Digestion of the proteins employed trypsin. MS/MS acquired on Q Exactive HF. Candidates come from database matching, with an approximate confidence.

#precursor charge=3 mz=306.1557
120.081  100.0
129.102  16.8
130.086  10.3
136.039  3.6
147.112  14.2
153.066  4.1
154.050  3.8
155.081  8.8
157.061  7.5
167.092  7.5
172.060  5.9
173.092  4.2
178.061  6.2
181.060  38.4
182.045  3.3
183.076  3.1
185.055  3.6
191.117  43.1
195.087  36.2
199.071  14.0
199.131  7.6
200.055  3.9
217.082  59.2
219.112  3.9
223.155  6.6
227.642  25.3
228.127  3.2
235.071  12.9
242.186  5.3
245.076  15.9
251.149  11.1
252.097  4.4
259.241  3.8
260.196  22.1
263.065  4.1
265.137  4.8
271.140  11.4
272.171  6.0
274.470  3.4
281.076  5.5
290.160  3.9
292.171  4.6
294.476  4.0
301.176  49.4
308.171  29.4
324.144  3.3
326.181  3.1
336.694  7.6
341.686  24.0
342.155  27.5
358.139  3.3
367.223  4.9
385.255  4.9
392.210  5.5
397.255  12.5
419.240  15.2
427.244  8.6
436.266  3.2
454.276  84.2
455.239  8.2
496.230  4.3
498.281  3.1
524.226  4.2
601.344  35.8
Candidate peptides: {"DEAFGHLK": 0.99}
Monoisotopic mass: 915.4450 Da
Precursor mass error: +0.3 ppm
Share of listed intensity explained: 71%
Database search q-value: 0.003
Fragment matches:
147.112: y1
260.196: y2
397.255: y3
199.131: y3++
454.276: y4
227.642: y4++
601.344: y5
301.176: y5++
336.694: y6++
245.076: b2
129.102: y1-H2O
130.086: y1-NH3
242.186: y2-H2O
436.266: y4-H2O
392.210: y7-H2O++
217.082: a2
167.092: internal GH-CO
191.117: internal AF-CO
195.087: internal GH
219.112: internal AF
223.155: internal HL-CO
251.149: internal HL
308.171: internal GHL
342.155: internal FGH
455.239: internal FGHL
120.081: F immonium